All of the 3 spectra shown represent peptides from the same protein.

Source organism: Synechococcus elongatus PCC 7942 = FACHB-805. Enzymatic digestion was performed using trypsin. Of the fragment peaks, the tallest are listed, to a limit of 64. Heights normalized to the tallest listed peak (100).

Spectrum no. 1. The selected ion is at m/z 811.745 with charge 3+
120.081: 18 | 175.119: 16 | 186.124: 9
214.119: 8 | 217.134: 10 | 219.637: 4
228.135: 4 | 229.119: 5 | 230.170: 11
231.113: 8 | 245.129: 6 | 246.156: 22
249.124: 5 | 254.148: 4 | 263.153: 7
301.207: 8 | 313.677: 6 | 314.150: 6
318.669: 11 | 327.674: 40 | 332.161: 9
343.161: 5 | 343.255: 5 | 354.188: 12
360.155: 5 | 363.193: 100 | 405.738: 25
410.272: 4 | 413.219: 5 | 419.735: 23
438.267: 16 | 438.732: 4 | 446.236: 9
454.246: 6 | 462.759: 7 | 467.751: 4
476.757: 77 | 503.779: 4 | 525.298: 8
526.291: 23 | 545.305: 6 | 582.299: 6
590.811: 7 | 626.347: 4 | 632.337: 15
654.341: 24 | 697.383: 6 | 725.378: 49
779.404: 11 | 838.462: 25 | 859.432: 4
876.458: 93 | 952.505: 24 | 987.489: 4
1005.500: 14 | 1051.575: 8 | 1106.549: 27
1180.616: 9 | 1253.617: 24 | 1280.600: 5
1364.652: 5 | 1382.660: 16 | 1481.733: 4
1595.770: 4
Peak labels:
F immonium 120.081
y1 175.119
internal NV-CO 186.124
internal NV 214.119
internal PF-CO 217.134
b2²⁺ 219.637
internal IN 228.135
internal VE 229.119
tag ion 230.170
internal FT-H2O 231.113
internal PF 245.129
y2 246.156
internal FT 249.124
b3-H2O²⁺ 254.148
b3²⁺ 263.153
b1 301.207
internal PFS-H2O 314.150
b4-H2O²⁺ 318.669
b4²⁺ 327.674
internal PFS 332.161
internal NVE 343.161
b5-H2O²⁺ 354.188
b5²⁺ 363.193
a2 410.272
b6²⁺ 419.735
b2 438.267
y8²⁺ 438.732
y4 446.236
b7-H2O²⁺ 467.751
b7²⁺ 476.757
b3 525.298
b8²⁺ 526.291
y5 545.305
b9-NH3²⁺ 582.299
b9²⁺ 590.811
a4 626.347
y6 632.337
b4 654.341
a5 697.383
b5 725.378
y7 779.404
b6 838.462
y8-NH3 859.432
y8 876.458
b7 952.505
y9-H2O 987.489
y9 1005.500
b8 1051.575
y10 1106.549
b9 1180.616
y11 1253.617
y12-H2O 1364.652
y12 1382.660
y13 1481.733
y14 1595.770
Best candidate: (+229.16)-AHSEAINVEFTEPFSVAEAR
ID confidence: 0.99

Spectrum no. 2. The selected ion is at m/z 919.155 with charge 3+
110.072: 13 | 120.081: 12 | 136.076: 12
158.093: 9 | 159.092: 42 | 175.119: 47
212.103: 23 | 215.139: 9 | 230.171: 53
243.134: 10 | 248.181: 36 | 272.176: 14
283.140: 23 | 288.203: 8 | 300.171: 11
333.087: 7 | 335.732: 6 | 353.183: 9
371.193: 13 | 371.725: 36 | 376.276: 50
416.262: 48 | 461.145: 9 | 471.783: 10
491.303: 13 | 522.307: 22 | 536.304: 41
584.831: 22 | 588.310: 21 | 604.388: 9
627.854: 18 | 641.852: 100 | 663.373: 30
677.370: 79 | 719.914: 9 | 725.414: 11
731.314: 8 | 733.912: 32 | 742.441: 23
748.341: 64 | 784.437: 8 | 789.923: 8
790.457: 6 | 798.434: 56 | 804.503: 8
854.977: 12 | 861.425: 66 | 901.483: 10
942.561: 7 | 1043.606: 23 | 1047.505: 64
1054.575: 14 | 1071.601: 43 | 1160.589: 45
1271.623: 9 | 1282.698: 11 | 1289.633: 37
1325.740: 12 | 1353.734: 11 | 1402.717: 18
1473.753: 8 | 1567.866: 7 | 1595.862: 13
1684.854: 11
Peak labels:
y1-NH3 158.093
W immonium 159.092
y1 175.119
internal PN 212.103
internal LE-CO 215.139
tag ion 230.171
internal LE 243.134
internal LW-CO 272.176
internal PNA 283.140
y2 288.203
internal LW 300.171
internal C(+57.02)GD 333.087
b4²⁺ 371.725
y3 416.262
internal C(+57.02)GDQ 461.145
b6²⁺ 471.783
b7²⁺ 536.304
b8²⁺ 584.831
y5 588.310
b9²⁺ 641.852
b10²⁺ 677.370
b4-NH3 725.414
y6-NH3 731.314
b11²⁺ 733.912
b4 742.441
y6 748.341
b12-NH3²⁺ 789.923
b12²⁺ 798.434
b13²⁺ 854.977
y7 861.425
b6 942.561
a7 1043.606
y8 1047.505
b7-NH3 1054.575
b7 1071.601
y9 1160.589
y10-H2O 1271.623
b9 1282.698
y10 1289.633
a10 1325.740
b10 1353.734
y11 1402.717
y12 1473.753
a12 1567.866
b12 1595.862
y14 1684.854
Best candidate: (+229.16)-IRQDLSEPNALELWIC(+57.02)GDQIR
ID confidence: 0.99

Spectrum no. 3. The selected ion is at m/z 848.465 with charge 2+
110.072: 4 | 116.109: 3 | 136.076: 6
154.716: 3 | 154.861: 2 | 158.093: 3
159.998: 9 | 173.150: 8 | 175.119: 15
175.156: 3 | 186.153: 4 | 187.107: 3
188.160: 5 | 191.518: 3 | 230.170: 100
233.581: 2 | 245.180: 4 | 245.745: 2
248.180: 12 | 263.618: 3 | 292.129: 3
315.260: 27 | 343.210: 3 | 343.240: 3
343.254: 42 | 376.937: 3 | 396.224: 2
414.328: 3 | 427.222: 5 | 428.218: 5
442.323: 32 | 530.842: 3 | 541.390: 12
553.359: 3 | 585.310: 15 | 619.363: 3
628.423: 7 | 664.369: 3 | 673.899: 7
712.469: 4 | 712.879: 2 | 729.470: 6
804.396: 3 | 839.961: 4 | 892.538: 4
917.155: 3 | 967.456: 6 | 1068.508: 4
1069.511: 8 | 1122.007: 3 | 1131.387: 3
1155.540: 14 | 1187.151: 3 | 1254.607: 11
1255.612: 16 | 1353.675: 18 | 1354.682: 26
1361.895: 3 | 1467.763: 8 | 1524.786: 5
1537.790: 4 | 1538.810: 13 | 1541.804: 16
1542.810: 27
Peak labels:
Y immonium 136.076
y1-NH3 158.093
y1 175.119
tag ion 230.170
a1 315.260
b1 343.254
a2 414.328
b2 442.323
b3 541.390
b4 628.423
b5 729.470
y9 804.396
b6 892.538
y10 967.456
y11 1068.508
y12 1155.540
y13 1254.607
y13 isotope 1255.612
y14 1353.675
y14 isotope 1354.682
Best candidate: (+229.16)-IVVSTYQSASGAGAR
ID confidence: 0.99

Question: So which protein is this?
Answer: Aspartate-semialdehyde dehydrogenase (asd, Q31M41).

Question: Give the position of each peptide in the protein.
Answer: IVVSTYQSASGAGAR (160-174), AHSEAINVEFTEPFSVAEAR (251-270), IRQDLSEPNALELWICGDQIR (307-327).

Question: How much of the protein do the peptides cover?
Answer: 16% (56 of 354 residues).